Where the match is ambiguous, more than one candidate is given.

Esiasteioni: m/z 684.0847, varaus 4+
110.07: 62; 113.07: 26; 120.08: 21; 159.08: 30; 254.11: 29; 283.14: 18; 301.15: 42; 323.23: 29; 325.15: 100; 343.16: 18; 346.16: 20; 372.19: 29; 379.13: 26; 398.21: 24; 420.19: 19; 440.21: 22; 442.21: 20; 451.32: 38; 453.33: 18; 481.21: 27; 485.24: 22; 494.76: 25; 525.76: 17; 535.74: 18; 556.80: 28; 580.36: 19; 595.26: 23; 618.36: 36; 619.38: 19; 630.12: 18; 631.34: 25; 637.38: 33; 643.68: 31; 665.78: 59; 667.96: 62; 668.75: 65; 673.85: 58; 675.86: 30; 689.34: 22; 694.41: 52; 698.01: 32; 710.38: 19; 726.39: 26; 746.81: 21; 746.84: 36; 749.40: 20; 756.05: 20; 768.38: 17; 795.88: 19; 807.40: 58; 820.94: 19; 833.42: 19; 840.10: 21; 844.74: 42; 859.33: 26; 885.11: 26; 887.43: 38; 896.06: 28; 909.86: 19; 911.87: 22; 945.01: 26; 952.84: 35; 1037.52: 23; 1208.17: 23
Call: [Acetyl]-AASAAAASAAAASAASGSPGPGEGSAGGEK[TMTpro], 0.60
Neutral mass: 2732.310 Da
Annotated peaks:
254.11 b3-H2O
301.15 int(ASAA)
325.15 b4-H2O
343.16 b4
451.32 y1
485.24 b6
580.36 y2
619.38 y3-H2O
637.38 y3
673.85 y12++
694.41 y4
1037.52 y22-NH3++

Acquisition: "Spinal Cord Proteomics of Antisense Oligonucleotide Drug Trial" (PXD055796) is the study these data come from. Organism of origin: Homo sapiens. Recorded for this sample: run type: fraction series; material: spinal cord tissue; extract: high-pH reversed-phase peptide fraction; fraction: 43. The digesting enzyme was trypsin. Precursors were fragmented using HCD; instrument: Orbitrap Astral.